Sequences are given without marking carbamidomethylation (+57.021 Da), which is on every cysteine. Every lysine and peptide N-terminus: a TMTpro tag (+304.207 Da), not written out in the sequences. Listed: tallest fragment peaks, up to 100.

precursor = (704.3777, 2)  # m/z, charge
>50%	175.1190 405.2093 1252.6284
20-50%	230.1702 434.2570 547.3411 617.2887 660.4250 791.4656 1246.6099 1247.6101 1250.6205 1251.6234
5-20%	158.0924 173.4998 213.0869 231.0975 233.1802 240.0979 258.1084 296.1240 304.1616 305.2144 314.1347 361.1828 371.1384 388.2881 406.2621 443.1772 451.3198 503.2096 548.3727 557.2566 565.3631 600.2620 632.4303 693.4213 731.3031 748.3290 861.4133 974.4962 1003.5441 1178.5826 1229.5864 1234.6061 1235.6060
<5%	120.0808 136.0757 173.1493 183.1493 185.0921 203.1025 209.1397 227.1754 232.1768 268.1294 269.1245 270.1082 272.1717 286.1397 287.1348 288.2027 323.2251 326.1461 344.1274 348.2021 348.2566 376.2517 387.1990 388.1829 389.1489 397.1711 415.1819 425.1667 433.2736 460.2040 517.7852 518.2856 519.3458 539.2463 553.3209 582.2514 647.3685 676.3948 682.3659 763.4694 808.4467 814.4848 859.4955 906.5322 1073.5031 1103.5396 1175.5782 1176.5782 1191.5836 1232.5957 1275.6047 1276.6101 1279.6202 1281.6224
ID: ELLMPDTER
Confidence in the match: almost certain, 99%
Formula: C54[13C]7H103N13[15N]2O20S | From protein: Importin 4 (Predicted), isoform CRA_b (Ipo4, A6KH24) | Protein positions: 12-20 | Order not shown by the fragments: P5-D6
Peaks accounted for: {"158.0924": "y1-NH3", "175.1190": "y1", "185.0921": "int PD-CO", "203.1025": "int TE-CO", "213.0869": "int PD", "227.1754": "int LL", "231.0975": "int TE", "287.1348": "y2-NH3", "296.1240": "int PDT-H2O", "304.1616": "y2", "305.2144": "intact tag", "314.1347": "int PDT", "344.1274": "int MPD", "387.1990": "y3-H2O", "388.1829": "y3-NH3", "405.2093": "y3", "406.2621": "a1", "434.2570": "b1", "443.1772": "int PDTE", "503.2096": "y4-NH3", "519.3458": "a2", "547.3411": "b2", "600.2620": "y5-NH3", "617.2887": "y5", "632.4303": "a3", "660.4250": "b3", "731.3031": "y6-NH3", "748.3290": "y6", "763.4694": "a4", "791.4656": "b4", "861.4133": "y7", "974.4962": "y8", "1003.5441": "b6"}

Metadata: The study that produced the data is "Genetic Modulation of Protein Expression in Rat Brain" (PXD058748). Sampled organism(s): Rattus norvegicus. Experimental condition: material: whole brain. The digest was prepared with trypsin. MS instrument: Orbitrap Fusion | fragmentation: HCD.